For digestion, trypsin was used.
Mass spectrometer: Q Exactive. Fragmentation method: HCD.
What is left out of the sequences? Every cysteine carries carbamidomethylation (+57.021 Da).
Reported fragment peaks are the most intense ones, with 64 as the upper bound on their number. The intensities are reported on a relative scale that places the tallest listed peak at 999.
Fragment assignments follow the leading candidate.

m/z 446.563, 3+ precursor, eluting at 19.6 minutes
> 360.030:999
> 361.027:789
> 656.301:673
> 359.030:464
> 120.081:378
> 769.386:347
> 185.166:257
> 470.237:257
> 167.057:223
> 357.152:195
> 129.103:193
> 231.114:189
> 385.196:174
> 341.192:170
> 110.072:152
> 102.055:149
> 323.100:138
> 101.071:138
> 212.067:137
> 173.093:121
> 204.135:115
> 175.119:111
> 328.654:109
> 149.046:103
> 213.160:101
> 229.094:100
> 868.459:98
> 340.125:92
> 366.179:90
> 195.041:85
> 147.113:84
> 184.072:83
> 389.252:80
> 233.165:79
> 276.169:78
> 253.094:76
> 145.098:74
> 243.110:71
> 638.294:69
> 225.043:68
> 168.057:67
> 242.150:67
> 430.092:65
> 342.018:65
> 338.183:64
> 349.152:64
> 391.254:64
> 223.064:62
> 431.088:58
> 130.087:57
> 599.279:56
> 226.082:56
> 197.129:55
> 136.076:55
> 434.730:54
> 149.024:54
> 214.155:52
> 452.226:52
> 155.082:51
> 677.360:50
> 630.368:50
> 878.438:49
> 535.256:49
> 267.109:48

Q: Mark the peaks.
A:
y1	147.113
y2	204.135
y3	341.192
y5	599.279
y6	656.301
y6++	328.654
y7	769.386
y7++	385.196
y8++	434.730
b2	229.094
b3	357.152
b4	470.237
b8	868.459
y1-H2O	129.103
y1-NH3	130.087
y6-H2O	638.294
b2-NH3	212.067
b3-NH3	340.125
b4-H2O	452.226
imm(Q)	101.071
imm(E)	102.055
imm(H)	110.072

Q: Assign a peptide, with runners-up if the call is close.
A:
#1 NNQLVLGEEHGK - 99%